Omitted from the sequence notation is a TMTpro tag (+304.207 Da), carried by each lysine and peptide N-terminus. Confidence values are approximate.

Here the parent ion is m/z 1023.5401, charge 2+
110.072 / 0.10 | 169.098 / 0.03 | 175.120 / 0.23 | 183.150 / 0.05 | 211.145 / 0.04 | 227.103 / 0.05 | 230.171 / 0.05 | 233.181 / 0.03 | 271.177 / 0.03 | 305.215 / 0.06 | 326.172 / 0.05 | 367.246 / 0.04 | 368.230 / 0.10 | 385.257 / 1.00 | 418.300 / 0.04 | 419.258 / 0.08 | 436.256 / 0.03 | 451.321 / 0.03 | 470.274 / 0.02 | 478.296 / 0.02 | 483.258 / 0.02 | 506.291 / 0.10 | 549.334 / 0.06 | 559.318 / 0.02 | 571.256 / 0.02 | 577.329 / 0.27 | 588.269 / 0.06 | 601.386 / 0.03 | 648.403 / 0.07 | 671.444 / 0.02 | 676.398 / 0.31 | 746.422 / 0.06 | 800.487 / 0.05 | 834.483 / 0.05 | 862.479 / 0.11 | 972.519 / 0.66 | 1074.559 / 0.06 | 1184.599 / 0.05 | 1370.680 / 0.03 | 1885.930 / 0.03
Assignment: NSAVWPDPEVFDPLR (high, 99%)
PTMs: only the fixed ones
Monoisotopic mass: 2045.0543 Da
Bond coverage: 9 of 14
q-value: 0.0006
Species: Mus musculus
Stretches of unproven order: P6-D7, P8-E9, V10-D12, P13-L14
Assignments: y1 175.120, int(PL-CO) 183.150, int(PL) 211.145, int(PE) 227.103, y2-NH3 271.177, intact tag 305.215, int(PEV) 326.172, y3-H2O 367.246, y3-NH3 368.230, y3 385.257, b1 419.258, a2 478.296, y4-NH3 483.258, b2 506.291, a3 549.334, b3-H2O 559.318, b3 577.329, int(PEVFD) 588.269, a4 648.403, b4 676.398, y6 746.422, a5 834.483, b5 862.479, y8 972.519, b7 1074.559, y10 1184.599, y11 1370.680

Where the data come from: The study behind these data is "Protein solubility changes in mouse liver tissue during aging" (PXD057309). Organism: Mus musculus. Conditions of this sample: run type: fraction series; material: liver; fraction: 40. The peptides result from digestion with trypsin. Mass spectrometer: Orbitrap Exploris 480. Fragmentation method: HCD.